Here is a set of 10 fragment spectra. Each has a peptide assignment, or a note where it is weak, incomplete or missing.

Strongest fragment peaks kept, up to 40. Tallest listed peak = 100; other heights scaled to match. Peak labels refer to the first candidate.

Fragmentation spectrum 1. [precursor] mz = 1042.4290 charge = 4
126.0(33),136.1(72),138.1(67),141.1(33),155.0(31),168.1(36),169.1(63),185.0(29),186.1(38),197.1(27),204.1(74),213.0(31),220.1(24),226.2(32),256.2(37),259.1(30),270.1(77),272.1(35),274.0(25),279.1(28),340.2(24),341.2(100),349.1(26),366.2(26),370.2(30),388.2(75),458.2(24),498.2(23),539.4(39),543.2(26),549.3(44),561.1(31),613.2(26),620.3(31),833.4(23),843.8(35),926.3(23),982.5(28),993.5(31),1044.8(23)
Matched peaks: -
Sequence: unidentified
Precursor neutral mass: 4165.687 Da

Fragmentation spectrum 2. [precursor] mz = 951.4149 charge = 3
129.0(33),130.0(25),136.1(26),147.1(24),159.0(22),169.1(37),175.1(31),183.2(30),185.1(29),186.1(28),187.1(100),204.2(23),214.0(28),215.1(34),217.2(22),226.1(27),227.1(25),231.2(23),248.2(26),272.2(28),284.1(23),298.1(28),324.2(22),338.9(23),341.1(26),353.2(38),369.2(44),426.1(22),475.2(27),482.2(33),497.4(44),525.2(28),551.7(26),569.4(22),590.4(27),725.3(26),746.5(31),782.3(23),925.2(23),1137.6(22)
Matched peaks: -
Sequence: no confident match
Precursor neutral mass: 2851.223 Da

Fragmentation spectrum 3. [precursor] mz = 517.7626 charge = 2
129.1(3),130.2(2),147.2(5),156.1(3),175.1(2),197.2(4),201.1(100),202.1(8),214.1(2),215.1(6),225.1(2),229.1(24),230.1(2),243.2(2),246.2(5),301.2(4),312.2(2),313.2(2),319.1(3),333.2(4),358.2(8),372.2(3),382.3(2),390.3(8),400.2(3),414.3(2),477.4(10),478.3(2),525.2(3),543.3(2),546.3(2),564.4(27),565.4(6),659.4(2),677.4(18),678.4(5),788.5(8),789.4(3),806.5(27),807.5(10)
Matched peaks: -
Sequence: no reliable match
Precursor neutral mass: 1033.511 Da

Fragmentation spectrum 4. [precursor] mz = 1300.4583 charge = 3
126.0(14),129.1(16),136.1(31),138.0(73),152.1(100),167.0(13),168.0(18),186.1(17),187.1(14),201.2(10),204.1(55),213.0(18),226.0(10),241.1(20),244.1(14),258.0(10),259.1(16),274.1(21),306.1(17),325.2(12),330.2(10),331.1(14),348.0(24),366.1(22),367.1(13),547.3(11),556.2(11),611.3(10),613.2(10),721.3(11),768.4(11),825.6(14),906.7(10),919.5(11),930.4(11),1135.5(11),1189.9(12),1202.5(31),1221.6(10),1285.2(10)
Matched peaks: -
Sequence: no reliable match
Precursor neutral mass: 3898.353 Da

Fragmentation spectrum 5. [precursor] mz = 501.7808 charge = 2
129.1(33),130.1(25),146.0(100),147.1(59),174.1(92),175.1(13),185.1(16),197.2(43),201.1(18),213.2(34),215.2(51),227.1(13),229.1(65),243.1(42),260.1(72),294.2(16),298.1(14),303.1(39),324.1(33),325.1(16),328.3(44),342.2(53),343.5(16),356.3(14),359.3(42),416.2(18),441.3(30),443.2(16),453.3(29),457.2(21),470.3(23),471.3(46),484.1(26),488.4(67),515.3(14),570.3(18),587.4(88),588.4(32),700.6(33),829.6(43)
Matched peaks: -
Sequence: none found
Precursor neutral mass: 1001.547 Da

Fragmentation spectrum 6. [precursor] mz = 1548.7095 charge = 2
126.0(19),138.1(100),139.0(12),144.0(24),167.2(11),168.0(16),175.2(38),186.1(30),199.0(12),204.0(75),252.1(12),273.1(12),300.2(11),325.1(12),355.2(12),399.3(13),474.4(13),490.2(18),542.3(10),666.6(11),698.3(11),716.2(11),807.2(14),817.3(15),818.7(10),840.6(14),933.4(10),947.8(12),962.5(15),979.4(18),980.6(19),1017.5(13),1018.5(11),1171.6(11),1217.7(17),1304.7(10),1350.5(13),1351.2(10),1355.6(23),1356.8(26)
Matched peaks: -
Sequence: unidentified
Precursor neutral mass: 3095.404 Da

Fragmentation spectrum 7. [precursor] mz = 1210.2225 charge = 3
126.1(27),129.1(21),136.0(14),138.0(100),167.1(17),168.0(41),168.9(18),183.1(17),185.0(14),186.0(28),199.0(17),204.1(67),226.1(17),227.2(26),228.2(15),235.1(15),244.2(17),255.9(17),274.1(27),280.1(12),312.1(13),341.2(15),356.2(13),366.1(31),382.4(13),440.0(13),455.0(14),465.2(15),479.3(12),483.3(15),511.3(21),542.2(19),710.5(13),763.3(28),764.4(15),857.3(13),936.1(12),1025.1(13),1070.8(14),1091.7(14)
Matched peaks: -
Sequence: unassigned
Precursor neutral mass: 3627.646 Da

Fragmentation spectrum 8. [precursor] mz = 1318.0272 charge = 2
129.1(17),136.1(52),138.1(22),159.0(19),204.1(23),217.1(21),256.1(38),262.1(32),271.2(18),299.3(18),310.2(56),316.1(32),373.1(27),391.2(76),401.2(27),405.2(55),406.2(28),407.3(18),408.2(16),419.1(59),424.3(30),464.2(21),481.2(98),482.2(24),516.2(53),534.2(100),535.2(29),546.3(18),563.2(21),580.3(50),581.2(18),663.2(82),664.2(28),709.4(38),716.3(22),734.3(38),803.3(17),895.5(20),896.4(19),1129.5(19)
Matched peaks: y_1-H2O 129.1 | immonium Y 136.1 | b_3-H3PO4 256.1 | y_2 310.2 | b_4-H3PO4 419.1 | y_3 424.3 | y_4-NH3 464.2 | y_4 481.2 | y_4 iso1 482.2 | b_5-H3PO4 534.2 | b_5-H3PO4 iso1 535.2 | y_5-NH3 563.2 | y_5 580.3 | y_5 iso1 581.2 | b_6-H3PO4 663.2 | b_6-H3PO4 iso1 664.2 | y_6 709.4 | b_7-H3PO4 734.3 | y_7 895.5 | y_9 1129.5
Sequence: [+42.0106]-SGS[+79.9663]YDEASEEITDSFWEVGNYK
Match confidence: uncertain, 50%
Close rivals: [+42.0106]-S[+79.9663]GSYDEASEEITDSFWEVGNYK - uncertain, 45%
Precursor neutral mass: 2634.040 Da

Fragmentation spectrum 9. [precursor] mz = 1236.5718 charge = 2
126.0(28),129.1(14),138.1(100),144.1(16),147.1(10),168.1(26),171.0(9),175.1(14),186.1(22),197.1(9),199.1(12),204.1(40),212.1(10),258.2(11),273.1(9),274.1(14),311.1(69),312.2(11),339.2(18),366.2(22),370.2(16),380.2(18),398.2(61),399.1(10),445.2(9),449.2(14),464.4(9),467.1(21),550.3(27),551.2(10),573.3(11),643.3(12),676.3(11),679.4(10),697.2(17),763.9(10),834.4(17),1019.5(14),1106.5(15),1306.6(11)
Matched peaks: -
Sequence: no peptide assigned
Precursor neutral mass: 2471.129 Da

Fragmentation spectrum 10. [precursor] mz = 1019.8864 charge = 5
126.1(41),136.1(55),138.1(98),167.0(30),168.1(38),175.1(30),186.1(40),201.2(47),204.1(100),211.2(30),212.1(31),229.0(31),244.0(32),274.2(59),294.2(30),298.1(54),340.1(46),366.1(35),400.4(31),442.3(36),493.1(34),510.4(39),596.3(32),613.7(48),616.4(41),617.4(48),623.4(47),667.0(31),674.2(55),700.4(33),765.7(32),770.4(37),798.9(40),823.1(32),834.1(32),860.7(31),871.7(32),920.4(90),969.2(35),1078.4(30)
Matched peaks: -
Sequence: unidentified
Precursor neutral mass: 5094.396 Da

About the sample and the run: This one is from Mus musculus. Instrument = Orbitrap Fusion Lumos. The fragment scans are low resolution (about ±0.5 m/z).